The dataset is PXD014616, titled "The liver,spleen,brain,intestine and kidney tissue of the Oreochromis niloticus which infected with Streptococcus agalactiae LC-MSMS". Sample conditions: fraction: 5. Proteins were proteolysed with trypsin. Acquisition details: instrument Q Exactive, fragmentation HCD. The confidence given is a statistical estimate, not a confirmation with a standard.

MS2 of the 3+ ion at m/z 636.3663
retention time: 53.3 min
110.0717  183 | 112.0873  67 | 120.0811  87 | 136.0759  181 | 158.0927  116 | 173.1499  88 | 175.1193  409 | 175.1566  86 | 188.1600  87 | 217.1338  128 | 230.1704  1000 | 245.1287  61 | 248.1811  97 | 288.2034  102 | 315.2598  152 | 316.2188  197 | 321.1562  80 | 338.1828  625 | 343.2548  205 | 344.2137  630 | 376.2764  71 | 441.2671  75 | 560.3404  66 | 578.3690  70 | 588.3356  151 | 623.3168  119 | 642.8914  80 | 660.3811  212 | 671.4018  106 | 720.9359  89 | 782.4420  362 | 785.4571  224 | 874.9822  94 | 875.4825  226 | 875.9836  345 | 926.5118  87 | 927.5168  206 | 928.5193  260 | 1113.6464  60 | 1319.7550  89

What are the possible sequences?
[+229.1629]-NPFPLK[+229.1629]EGVEYR (prob. 99%)

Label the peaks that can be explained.
immonium R-NH3 112.0873
immonium F 120.0811
immonium Y 136.0759
y1-NH3+ 158.0927
y1+ 175.1193
internal PF-CO 217.1338
whole tag 230.1704
internal PF 245.1287
a1+ 316.2188
y2-NH3+ 321.1562
y2+ 338.1828
b1+ 344.2137
b2+ 441.2671
a3+ 560.3404
b6++ 578.3690
b3+ 588.3356
y5+ 623.3168
b7++ 642.8914
y9++ 660.3811
b8++ 671.4018
b9++ 720.9359
y11++ 782.4420
b10++ 785.4571
y9+ 1319.7550

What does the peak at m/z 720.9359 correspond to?
The signal at m/z 720.9359 is annotated b9++: the first 9 residues (NPFPLKEGV), charge 2+.